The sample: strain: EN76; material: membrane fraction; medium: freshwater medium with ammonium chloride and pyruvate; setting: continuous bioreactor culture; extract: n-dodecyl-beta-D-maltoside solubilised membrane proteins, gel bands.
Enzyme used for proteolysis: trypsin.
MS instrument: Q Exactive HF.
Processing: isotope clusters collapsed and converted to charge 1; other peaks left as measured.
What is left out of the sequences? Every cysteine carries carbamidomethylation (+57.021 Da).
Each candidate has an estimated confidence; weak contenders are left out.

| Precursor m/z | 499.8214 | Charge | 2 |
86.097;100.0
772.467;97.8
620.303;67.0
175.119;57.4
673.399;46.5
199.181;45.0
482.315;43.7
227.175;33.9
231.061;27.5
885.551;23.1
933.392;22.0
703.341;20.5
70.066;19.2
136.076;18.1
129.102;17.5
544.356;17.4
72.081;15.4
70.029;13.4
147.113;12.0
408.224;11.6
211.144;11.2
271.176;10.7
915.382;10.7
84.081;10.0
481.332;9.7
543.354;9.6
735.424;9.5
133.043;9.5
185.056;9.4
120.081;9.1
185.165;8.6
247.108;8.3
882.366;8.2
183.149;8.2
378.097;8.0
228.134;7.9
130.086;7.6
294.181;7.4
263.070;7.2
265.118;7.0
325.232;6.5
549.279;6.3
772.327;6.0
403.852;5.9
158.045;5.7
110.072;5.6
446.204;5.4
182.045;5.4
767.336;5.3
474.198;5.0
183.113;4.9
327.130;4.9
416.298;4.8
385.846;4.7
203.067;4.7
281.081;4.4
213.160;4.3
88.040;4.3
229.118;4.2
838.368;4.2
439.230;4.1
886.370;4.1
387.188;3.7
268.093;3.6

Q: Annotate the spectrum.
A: 175.119: y1 +R, 416.298: y3 +IK, 544.356: y4 +Q, 673.399: y5 +E, 772.467: y6 +V, 885.551: y7 +L, 227.175: b2 +LL, 199.181: a2, 185.165: int LV-CO, 213.160: int LV, 229.118: int VE, 72.081: imm V, 84.081: imm K-NH3, 86.097: imm L/I

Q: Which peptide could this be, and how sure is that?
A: LLVEQIKR (prob. 0.99)